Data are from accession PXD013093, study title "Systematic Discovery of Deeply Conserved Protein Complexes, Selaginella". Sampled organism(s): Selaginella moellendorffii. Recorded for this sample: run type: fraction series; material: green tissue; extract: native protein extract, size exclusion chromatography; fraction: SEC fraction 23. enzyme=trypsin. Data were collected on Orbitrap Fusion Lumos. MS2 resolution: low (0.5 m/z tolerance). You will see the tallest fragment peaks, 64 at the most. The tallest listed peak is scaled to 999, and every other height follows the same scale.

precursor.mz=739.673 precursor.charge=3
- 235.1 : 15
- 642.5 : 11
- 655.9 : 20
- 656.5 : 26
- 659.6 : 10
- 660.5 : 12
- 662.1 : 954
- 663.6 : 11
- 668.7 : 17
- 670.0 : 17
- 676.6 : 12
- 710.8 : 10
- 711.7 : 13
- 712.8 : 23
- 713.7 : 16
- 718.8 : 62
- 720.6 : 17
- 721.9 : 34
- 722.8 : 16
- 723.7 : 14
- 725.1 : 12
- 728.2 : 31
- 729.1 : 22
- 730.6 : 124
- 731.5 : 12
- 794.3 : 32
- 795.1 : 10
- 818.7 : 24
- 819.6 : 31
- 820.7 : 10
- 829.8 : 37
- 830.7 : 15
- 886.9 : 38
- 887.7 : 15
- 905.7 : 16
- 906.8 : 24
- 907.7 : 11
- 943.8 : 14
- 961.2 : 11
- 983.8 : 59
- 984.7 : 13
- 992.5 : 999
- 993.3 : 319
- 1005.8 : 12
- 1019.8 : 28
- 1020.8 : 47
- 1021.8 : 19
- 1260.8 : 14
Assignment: SM[Oxidation]PNNAM[Oxidation]TPHVSGSTLDAQAR
Probability: 99%
Chemical formula: C88H145N29O34S2
Calculated mass: 2215.9950 Da
Explained intensity: 60%
Cleavages seen: 2 of 20
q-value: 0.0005
Precursor neutral mass: 2215.997 Da
Peak identities:
794.3: y(15)++
992.5: y(19)++
662.1: y(19)+++